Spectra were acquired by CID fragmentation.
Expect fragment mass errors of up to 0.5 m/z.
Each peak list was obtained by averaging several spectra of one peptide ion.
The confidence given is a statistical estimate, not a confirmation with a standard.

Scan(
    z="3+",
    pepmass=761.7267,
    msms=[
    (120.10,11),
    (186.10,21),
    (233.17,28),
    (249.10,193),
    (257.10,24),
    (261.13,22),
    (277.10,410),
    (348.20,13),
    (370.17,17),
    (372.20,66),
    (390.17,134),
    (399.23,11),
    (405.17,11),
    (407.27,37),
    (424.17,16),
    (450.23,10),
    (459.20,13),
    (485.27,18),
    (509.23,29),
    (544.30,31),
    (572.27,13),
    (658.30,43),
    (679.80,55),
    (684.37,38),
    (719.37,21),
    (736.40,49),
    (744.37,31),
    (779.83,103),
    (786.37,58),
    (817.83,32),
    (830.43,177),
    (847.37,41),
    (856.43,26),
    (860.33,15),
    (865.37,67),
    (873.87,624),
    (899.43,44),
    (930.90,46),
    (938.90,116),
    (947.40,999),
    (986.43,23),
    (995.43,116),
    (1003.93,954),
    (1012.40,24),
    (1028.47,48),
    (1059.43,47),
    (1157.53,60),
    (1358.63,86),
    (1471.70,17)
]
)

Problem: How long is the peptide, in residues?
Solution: The peptide has 19 residues.

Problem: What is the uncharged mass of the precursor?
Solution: 2282.158 Da; that is (m/z − 1.00728) times 3.

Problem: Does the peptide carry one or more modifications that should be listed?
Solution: Modifications to report: none.

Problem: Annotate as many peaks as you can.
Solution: [(249.10, "a2+"), (277.10, "b2+"), (372.20, "b3-H2O+"), (390.17, "b3+"), (407.27, "y3+"), (509.23, "a4+"), (544.30, "y4+"), (658.30, "y5+"), (679.80, "y11++"), (736.40, "y12++"), (779.83, "y13++"), (786.37, "y6+"), (830.43, "y14++"), (873.87, "y15++"), (899.43, "y7+"), (947.40, "y16++"), (995.43, "y17-NH3++ or y17-H2O++"), (1003.93, "y17++"), (1028.47, "y8+"), (1358.63, "y11+"), (1471.70, "y12+")]

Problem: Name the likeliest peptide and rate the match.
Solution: FEIFSTSISKDELQNHFIK
Conf.: 0.99

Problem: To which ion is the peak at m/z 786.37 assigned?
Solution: At m/z 786.37: y6+, corresponding to the last 6 residues (QNHFIK), charge 1+.

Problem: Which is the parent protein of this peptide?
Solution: UDP-glucuronosyltransferase 2B2 (Ugt2b, P08541), residues 74 to 92.

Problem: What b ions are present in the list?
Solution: b2 and b3.

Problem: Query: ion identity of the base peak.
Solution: The peak at m/z 947.40 comes from y16++, that is, the last 16 residues (FSTSISKDELQNHFIK), charge 2+.